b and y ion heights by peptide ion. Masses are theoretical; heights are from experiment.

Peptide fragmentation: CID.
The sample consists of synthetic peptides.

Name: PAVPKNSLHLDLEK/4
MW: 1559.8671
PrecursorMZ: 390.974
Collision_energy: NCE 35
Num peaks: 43
147.113 33 y1
169.097 41 b2
195.123 2 y3^2
247.160 29 b5^2
252.141 2 y6^3
268.166 45 b3
276.155 11 y2
304.182 5 b6^2
309.179 21 y5^2
315.515 25 b9^3
318.847 5 y8^3
353.210 12 b10^3
356.861 8 y9^3
365.218 24 b4
377.708 29 y6^2
399.559 3 y10^3
404.240 2 b8^2
429.247 18 b12^3
431.910 59 y11^3
434.250 11 y7^2
472.261 97 b13^3
472.769 97 b9^2
477.766 56 y8^2
488.612 42 y13^3
493.313 19 b5
504.266 45 y4
529.311 16 b10^2
534.788 100 y9^2
586.825 31 b11^2
598.835 6 y10^2
607.356 3 b6
617.350 28 y5
643.367 36 b12^2
647.362 35 y11^2
694.388 1 b7
732.414 1 y13^2
754.409 10 y6
807.472 2 b8
867.493 1 y7
944.531 1 b9
954.525 1 y8
1068.568 1 y9
1196.663 1 y10

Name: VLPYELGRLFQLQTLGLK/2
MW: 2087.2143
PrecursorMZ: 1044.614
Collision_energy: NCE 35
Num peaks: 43
310.213 1 b3
317.218 15 y3
430.302 25 y4
473.276 4 b4
521.308 4 b9^2
524.313 6 y9^2
531.350 47 y5
594.842 6 b10^2
602.318 18 b5
658.872 13 b11^2
658.906 13 y11^2
659.409 34 y6
687.417 8 y12^2
715.403 50 b6
715.414 50 b12^2
743.959 37 y13^2
772.424 62 b7
772.493 62 y7
779.443 10 b13^2
808.480 11 y14^2
829.967 40 b14^2
886.509 89 b15^2
900.551 53 y8
915.020 34 b16^2
928.525 74 b8
971.562 20 b17^2
995.080 39 y17^2
1047.620 2 y9
1160.704 49 y10
1188.678 83 b10
1316.736 100 b11
1316.805 100 y11
1373.826 44 y12
1429.820 88 b12
1486.910 24 y13
1557.879 76 b13
1615.953 11 y14
1658.927 31 b14
1772.010 57 b15
1779.016 4 y15
1829.032 21 b16
1876.069 17 y16
1942.116 12 b17

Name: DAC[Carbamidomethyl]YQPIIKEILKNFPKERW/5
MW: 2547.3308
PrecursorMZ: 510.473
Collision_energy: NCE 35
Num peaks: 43
181.103 1 y2^2
187.071 7 b2
205.097 1 y1
239.134 1 y5^3
245.624 1 y3^2
288.157 1 y6^3
326.171 1 y7^3
347.102 9 b3
358.198 1 y5^2
361.198 1 y2
406.565 1 y9^3
431.732 1 y6^2
487.273 1 y11^3
490.241 3 y3
529.972 2 y12^3
562.968 1 b14^3
605.361 3 y14^3
609.343 8 y9^2
609.795 8 b10^2
611.990 42 b15^3
618.336 1 y4
638.224 100 b5
644.341 1 b16^3
665.885 1 y10^2
666.337 1 b11^2
680.398 4 y16^3
687.040 1 b17^3
715.389 1 y5
730.406 2 y11^2
734.753 3 y17^3
735.277 3 b6
782.088 1 b19^3
788.096 1 y18^3
794.454 1 y12^2
811.775 1 y19^3
848.361 1 b7
862.457 1 y6
907.538 1 y14^2
917.482 1 b15^2
956.064 1 y15^2
961.445 1 b8
976.500 1 y7
1104.595 1 y8

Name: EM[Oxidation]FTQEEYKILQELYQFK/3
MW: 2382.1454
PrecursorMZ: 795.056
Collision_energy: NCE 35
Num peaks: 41
277.085 5 b2
294.181 17 y2
414.219 2 y6^2
422.240 18 y3
424.154 10 b3
478.248 8 y7^2
525.201 5 b4
534.790 17 y8^2
585.303 83 y4
591.332 6 y9^2
601.755 3 b9^2
653.260 6 b5
655.379 23 y10^2
658.297 10 b10^2
698.387 53 y5
714.839 8 b11^2
736.911 32 y11^2
778.869 15 b12^2
801.432 2 y12^2
827.430 59 y6
843.390 11 b13^2
865.954 94 y13^2
899.932 7 b14^2
911.345 3 b7
929.983 66 y14^2
955.488 100 y7
980.507 88 y15^2
981.464 25 b15^2
1045.493 14 b16^2
1068.572 37 y8
1074.408 4 b8
1119.027 2 b17^2
1127.559 5 y17^2
1181.656 7 y9
1202.503 2 b9
1315.588 5 b10
1428.672 2 b11
1472.815 1 y11
1556.730 1 b12
1601.857 1 y12
1961.920 1 b15

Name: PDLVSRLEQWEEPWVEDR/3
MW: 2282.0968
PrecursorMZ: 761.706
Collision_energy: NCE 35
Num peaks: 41
213.087 1 b2
290.146 4 y2
326.171 5 b3
334.690 1 b6^2
352.672 1 y5^2
391.232 1 b7^2
401.198 28 y6^2
419.188 9 y3
425.239 4 b4
455.753 1 b8^2
512.271 2 b5
518.257 14 y4
519.783 9 b9^2
530.241 1 y8^2
612.822 20 b10^2
623.280 4 y9^2
668.373 9 b6
677.344 23 b11^2
687.310 6 y10^2
704.336 9 y5
741.865 93 b12^2
751.831 1 y11^2
781.457 7 b7
790.391 7 b13^2
801.389 100 y6
808.373 1 y12^2
883.431 3 b14^2
886.424 5 y13^2
910.499 13 b8
930.432 65 y7
979.474 17 y15^2
997.486 7 b16^2
1038.558 16 b9
1059.474 18 y8
1224.637 3 b10
1245.553 7 y9
1353.680 7 b11
1373.612 1 y10
1482.722 11 b12
1502.655 1 y11
1957.940 1 y15

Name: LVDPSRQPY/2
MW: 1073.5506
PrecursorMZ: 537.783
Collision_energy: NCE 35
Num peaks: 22
182.081 9 y1
213.160 15 b2
279.134 9 y2
282.150 1 y4^2
328.187 34 b3
334.690 2 b6^2
374.193 79 y6^2
398.719 1 b7^2
407.193 3 y3
425.239 4 b4
431.706 52 y7^2
447.246 100 b8^2
481.241 8 y8^2
512.271 7 b5
563.294 3 y4
650.326 4 y5
668.373 7 b6
747.378 73 y6
796.431 9 b7
862.405 45 y7
893.484 8 b8
961.474 1 y8

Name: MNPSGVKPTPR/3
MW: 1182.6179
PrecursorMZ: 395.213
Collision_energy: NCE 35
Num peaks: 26
136.589 1 y2^2
175.119 1 y1
187.113 1 y3^2
235.640 1 y4^2
246.091 13 b2
272.172 1 y2
343.143 1 b3
349.221 1 y6^2
357.684 1 b7^2
373.219 1 y3
377.732 2 y7^2
406.210 1 b8^2
421.248 2 y8^2
430.175 1 b4
470.272 100 y4
487.197 1 b5
505.260 1 b10^2
586.265 1 b6
598.367 1 y5
697.436 1 y6
714.360 1 b7
754.457 1 y7
811.413 1 b8
841.489 1 y8
912.461 1 b9
1052.585 1 y10

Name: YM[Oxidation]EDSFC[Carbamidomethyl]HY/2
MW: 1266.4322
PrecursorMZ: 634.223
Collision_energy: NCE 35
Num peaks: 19
182.081 1 y1
311.106 27 b2
319.140 9 y2
357.139 1 y5^2
440.149 9 b3
479.171 14 y3
479.174 14 y7^2
543.686 18 b8^2
552.692 24 y8^2
555.176 13 b4
626.239 13 y4
642.208 1 b5
713.271 25 y5
789.276 3 b6
828.298 28 y6
949.307 4 b7
957.341 100 y7
1086.366 2 b8
1104.376 6 y8

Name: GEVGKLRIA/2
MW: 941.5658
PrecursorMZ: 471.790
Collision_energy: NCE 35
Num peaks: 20
187.071 12 b2
203.139 2 y2
236.132 1 b5^2
236.666 1 y4^2
286.140 4 b3
292.674 1 b6^2
300.713 3 y5^2
329.224 15 y6^2
343.161 3 b4
359.240 10 y3
370.724 25 b7^2
378.758 100 y7^2
427.266 15 b8^2
443.279 3 y8^2
472.324 1 y4
584.340 3 b6
600.419 9 y5
657.441 46 y6
740.441 3 b7
756.509 9 y7

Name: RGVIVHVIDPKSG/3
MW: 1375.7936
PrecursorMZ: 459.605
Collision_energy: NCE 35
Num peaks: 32
146.087 1 y3^2
157.103 1 b3^2
163.071 1 y2
214.130 1 b2
252.127 1 y5^2
263.179 1 b5^2
291.166 1 y3
313.198 1 b3
331.708 15 b6^2
358.203 1 y7^2
381.243 11 b7^2
388.219 31 y4
426.282 1 b4
426.732 1 y8^2
437.785 3 b8^2
476.267 1 y9^2
495.298 100 b9^2
503.246 1 y5
525.351 4 b5
543.825 1 b10^2
582.343 1 y11^2
607.872 6 b11^2
610.854 1 y12^2
616.330 4 y6
651.388 1 b12^2
662.410 3 b6
715.398 2 y7
761.478 1 b7
852.457 1 y8
874.562 1 b8
989.589 1 b9
1086.642 1 b10

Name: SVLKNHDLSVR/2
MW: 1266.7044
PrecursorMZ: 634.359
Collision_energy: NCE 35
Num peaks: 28
187.108 5 b2
271.668 3 b5^2
274.187 3 y2
300.192 6 b3
340.198 1 b6^2
361.219 8 y3
397.711 4 b7^2
420.720 12 y7^2
428.287 9 b4
454.253 3 b8^2
474.303 53 y4
484.767 28 y8^2
497.769 5 b9^2
541.309 96 y9^2
542.330 20 b5
547.304 10 b10^2
589.330 27 y5
590.844 16 y10^2
679.389 16 b6
726.389 49 y6
794.416 38 b7
840.432 100 y7
907.500 13 b8
968.527 26 y8
994.532 4 b9
1081.611 9 y9
1093.600 15 b10
1180.680 6 y10

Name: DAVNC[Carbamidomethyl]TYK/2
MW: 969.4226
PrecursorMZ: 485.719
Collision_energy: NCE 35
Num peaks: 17
147.113 2 y1
187.071 23 b2
286.131 17 y4^2
286.140 17 b3
310.176 5 y2
343.152 2 y5^2
392.687 34 y6^2
400.183 4 b4
411.224 5 y3
428.205 5 y7^2
560.213 2 b5
571.254 15 y4
661.261 3 b6
685.297 100 y5
784.366 51 y6
824.324 4 b7
855.403 1 y7

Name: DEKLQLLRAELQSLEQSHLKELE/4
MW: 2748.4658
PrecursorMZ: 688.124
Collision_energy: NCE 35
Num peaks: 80
245.077 1 b2
261.145 3 y2
307.661 1 b5^2
316.187 1 y5^2
332.866 1 b8^3
364.203 1 b6^2
371.524 2 y9^3
373.172 2 b3
384.716 3 y6^2
390.187 1 y3
399.559 1 b10^3
428.232 2 y7^2
437.254 1 b11^3
438.230 1 y11^3
479.940 1 b12^3
480.916 1 y12^3
486.256 6 b4
492.261 2 y8^2
498.795 2 b8^2
518.282 7 y4
518.611 7 y13^3
546.646 1 b14^3
556.783 2 y9^2
585.304 2 y15^3
589.660 2 b15^3
598.835 6 b10^2
613.325 2 y10^2
614.314 5 b5
631.366 8 y5
632.346 4 b16^3
637.337 6 y16^3
655.377 100 b11^2
656.841 4 y11^2
661.357 4 b17^3
675.032 9 y17^3
707.043 15 b18^3
712.727 19 y18^3
719.407 8 b12^2
720.870 4 y12^2
727.398 2 b6
755.413 28 y19^3
762.923 14 b13^2
768.425 7 y6
777.412 4 y13^2
793.108 19 y20^3
819.465 13 b14^2
830.450 25 b21^3
835.806 21 y21^3
840.483 3 b7
841.933 2 y14^2
855.457 7 y7
868.145 18 b22^3
877.452 4 y15^2
878.820 1 y22^3
883.986 8 b15^2
955.503 1 y16^2
983.516 4 y8
991.531 3 b17^2
996.584 1 b8
1012.045 1 y17^2
1060.061 4 b18^2
1067.621 1 b9
1068.587 1 y18^2
1112.558 3 y9
1116.603 4 b19^2
1132.616 1 y19^2
1180.650 1 b20^2
1189.158 1 y20^2
1196.663 1 b10
1225.642 1 y10
1245.172 1 b21^2
1309.747 1 b11
1312.674 1 y11
1317.727 1 y22^2
1437.806 1 b12
1440.733 1 y12
1524.838 1 b13
1553.817 1 y13
1637.922 1 b14
1766.965 1 b15

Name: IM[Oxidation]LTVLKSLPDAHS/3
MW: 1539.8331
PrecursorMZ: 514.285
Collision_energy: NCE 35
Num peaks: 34
215.090 1 y4^2
243.109 4 y2
261.127 18 b2
263.616 8 y5^2
314.146 31 y3
320.158 1 y6^2
363.674 1 y7^2
374.211 7 b3
408.257 3 b7^2
427.722 11 y8^2
429.173 4 y4
451.773 6 b8^2
475.258 6 b4
484.264 7 y9^2
508.315 2 b9^2
526.226 67 y5
533.798 7 y10^2
574.327 12 b5
584.322 20 y11^2
614.354 20 b11^2
639.310 8 y6
640.864 100 y12^2
649.873 4 b12^2
687.411 14 b6
714.382 34 y13^2
726.342 25 y7
815.506 4 b7
854.437 6 y8
902.538 8 b8
967.521 8 y9
1015.622 9 b9
1066.589 1 y10
1167.637 1 y11
1298.739 1 b12